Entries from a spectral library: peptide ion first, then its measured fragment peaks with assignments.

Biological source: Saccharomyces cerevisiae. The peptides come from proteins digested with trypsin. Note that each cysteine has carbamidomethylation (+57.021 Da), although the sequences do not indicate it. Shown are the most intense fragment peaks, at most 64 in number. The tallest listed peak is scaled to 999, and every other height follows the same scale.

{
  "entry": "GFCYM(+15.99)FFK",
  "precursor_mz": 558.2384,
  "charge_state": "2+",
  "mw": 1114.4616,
  "peak_mz": [110.071, 120.080, 129.102, 130.086, 133.042, 136.076, 143.107, 143.117, 147.113, 171.112, 175.118, 177.102, 185.164, 205.097, 213.159, 226.118, 229.117, 243.134, 245.076, 262.140, 284.197, 294.181, 296.107, 311.107, 358.160, 375.224, 441.249, 457.233, 458.169, 471.134, 471.253, 473.191, 486.257, 504.266, 505.261, 524.284, 570.314, 588.286, 619.292, 687.350, 732.377, 751.344, 764.430, 831.445, 833.434, 847.380, 852.430, 911.376, 912.403, 944.531],
  "height": [64, 477, 200, 88, 194, 99, 64, 722, 191, 295, 84, 566, 443, 86, 210, 89, 69, 48, 118, 235, 423, 108, 76, 55, 281, 148, 140, 103, 52, 91, 60, 84, 103, 160, 55, 117, 73, 115, 315, 134, 999, 146, 66, 859, 67, 281, 60, 215, 114, 391],
  "ion": ["", "F immonium", "y1-18", "y1-17", "C(cam) immonium", "Y immonium", "", "", "y1", "", "", "a2", "", "b2", "", "", "", "", "", "", "", "y2", "", "", "", "", "y3", "", "", "internal-CYM(+15.99)", "", "", "", "", "", "y4-64", "", "y4", "", "y5-64", "", "y5", "", "", "", "y6-64", "", "y6", "", ""]
}
ID confidence: very high

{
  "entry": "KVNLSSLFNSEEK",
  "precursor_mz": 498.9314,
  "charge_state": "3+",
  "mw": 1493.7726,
  "peak_mz": [129.102, 130.086, 136.075, 143.117, 147.112, 157.059, 159.091, 167.081, 171.112, 173.128, 175.119, 178.133, 178.185, 187.144, 199.181, 200.138, 201.123, 211.142, 214.120, 215.140, 217.097, 218.149, 221.090, 228.135, 240.133, 243.079, 245.093, 258.145, 260.660, 261.156, 262.118, 276.155, 284.182, 315.169, 325.187, 404.229, 435.272, 454.267, 471.294, 481.283, 489.731, 492.229, 533.276, 534.341, 570.364, 589.251, 606.273, 611.351, 629.366, 634.311, 649.366, 683.449, 685.388, 736.399, 737.362, 742.451, 753.336, 764.397, 782.403, 802.401, 827.498, 833.409, 850.439, 953.456],
  "height": [303, 96, 239, 514, 261, 61, 70, 183, 222, 132, 180, 64, 94, 195, 91, 159, 69, 77, 94, 85, 91, 159, 80, 208, 136, 98, 94, 138, 78, 127, 124, 97, 72, 94, 115, 114, 197, 116, 999, 73, 214, 233, 120, 310, 190, 122, 439, 111, 292, 79, 112, 157, 96, 675, 291, 116, 536, 89, 145, 111, 481, 89, 357, 80],
  "ion": ["y1-18", "y1-17", "", "", "y1", "", "", "", "", "", "", "", "", "", "", "", "", "b2-17", "", "", "", "", "", "", "", "", "", "y2-18", "", "", "", "y2", "", "internal-NLS", "b3-17", "", "", "", "", "", "", "y4", "", "", "", "y5-17", "y5", "b6-18", "b6", "y11^2", "", "", "", "", "", "b7", "y6", "", "", "", "", "", "", "y8"]
}
ID confidence: very high